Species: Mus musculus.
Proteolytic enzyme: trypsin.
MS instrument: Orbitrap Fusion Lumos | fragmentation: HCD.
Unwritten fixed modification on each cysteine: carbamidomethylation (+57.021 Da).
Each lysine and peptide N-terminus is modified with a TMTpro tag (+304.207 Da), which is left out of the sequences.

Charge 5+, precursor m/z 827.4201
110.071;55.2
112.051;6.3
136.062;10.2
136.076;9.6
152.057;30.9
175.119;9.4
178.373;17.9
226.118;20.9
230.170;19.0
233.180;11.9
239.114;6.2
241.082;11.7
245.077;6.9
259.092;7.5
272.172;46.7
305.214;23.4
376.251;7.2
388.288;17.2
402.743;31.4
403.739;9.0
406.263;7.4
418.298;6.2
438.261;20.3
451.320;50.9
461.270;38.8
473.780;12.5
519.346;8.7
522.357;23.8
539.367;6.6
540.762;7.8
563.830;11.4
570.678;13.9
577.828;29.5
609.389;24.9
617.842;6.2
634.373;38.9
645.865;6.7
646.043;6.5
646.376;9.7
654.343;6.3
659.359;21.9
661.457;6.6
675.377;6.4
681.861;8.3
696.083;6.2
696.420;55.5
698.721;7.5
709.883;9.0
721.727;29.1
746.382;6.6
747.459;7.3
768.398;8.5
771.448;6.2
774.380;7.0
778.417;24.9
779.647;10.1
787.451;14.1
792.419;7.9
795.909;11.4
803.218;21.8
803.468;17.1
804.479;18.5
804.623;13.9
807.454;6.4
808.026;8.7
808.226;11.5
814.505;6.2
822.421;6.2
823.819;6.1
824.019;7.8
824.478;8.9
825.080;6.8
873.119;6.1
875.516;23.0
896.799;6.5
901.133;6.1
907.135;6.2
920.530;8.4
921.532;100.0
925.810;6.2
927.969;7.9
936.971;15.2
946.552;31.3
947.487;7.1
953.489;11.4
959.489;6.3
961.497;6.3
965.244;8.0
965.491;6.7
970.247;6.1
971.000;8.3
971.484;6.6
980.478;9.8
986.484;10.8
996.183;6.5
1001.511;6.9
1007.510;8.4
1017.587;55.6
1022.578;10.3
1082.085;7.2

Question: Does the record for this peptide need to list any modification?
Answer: Yes, modified as follows: phosphorylation on S16.

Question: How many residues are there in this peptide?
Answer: It contains 31 residues.

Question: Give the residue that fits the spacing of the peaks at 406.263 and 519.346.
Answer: Gap 113.083: leucine or isoleucine (L/I), residue mass 113.084.

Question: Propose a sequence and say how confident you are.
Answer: TIDLGAAAHYTGDKAS[Phospho]PDQNASTHTPQSSAK (prob. 90%); or TIDLGAAAHYTGDKASPDQNAS[Phospho]THTPQSSAK (prob. 5%)
Positional isomers that this scan does not fully resolve.

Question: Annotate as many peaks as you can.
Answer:
451.32 → y1+
522.36 → y2+
609.39 → y3+
696.42 → y4+
824.48 → y5+
921.53 → y6+
461.27 → y6++
1022.58 → y7+
936.97 → y15++
406.26 → b1+
519.35 → b2+
634.37 → b3+
747.46 → b4+
804.48 → b5+
875.52 → b6+
946.55 → b7+
1017.59 → b8+
577.83 → b9++
659.36 → b10++
709.88 → b11++
795.91 → b13++
698.72 → b15+++
825.08 → b18+++
807.45 → y5-NH3+
403.74 → y5-H2O++
822.42 → y13-NH3++
927.97 → y15-H2O++
971.48 → y16-H3PO4++
1082.09 → b16-H3PO4++
823.82 → precursor-H2O^5
824.02 → precursor-NH3^5
226.12 → int(PQ)
239.11 → int(TH)
768.40 → int(KAS[Phospho]P)
110.07 → Imm-H
136.08 → Imm-Y
305.21 → intact tag

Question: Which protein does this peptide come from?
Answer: Clathrin interactor 1 (Clint1, Q99KN9), residues 292 to 322.

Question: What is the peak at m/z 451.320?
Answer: m/z 451.320 = y1+; the last residue (K), charge 1+.

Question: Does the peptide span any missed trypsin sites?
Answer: Yes: after K14 (1 in all).